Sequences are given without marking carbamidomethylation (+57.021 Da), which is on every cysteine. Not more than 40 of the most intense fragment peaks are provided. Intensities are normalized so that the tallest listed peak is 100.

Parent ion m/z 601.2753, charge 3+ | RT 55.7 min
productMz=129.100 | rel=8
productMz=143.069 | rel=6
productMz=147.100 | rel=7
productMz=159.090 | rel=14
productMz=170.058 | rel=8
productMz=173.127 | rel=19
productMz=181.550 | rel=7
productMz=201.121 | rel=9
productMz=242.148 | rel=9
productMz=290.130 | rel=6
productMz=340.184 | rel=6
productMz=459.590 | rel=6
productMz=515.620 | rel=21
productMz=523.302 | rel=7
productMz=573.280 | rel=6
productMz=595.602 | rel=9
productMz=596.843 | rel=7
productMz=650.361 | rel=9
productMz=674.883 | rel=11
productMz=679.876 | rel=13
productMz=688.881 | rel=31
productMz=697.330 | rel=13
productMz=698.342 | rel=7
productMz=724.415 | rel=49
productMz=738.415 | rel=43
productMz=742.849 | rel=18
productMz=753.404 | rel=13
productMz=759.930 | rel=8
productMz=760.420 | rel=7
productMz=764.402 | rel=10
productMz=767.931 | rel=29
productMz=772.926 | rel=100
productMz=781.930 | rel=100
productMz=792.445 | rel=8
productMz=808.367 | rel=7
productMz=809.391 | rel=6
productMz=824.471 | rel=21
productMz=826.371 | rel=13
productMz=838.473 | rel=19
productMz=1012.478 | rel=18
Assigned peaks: 742.849 y12^2, 159.090 Imm-W, 697.330 y6, 826.371 y7, 595.602 precursor-17^3, 808.367 y13^2, 290.130 a2
ID: WMCLAKWESGYNTR
Confidence in the match: very likely, 90%
Close rivals: nothing close
Modified residues: only the fixed ones; Chemical formula: C80H116N22O22S2; Monoisotopic mass: 1800.8076 Da; Precursor error: -2.0 ppm; Explained intensity: 11%; Bonds covered: 4 of 13; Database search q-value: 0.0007; Source protein: Lysozyme C (LYZ, P61626); Protein positions: 46-59; Organism: Homo sapiens; Neutral mass: 1800.804 Da

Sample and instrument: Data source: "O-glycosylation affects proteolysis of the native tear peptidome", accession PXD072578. Sample origin: Homo sapiens. The sample: material: tear fluid; extract: endogenous peptides (10 kDa filtrate). Digestion enzyme: none used. The instrument in this experiment was Orbitrap Eclipse; ions were fragmented by HCD.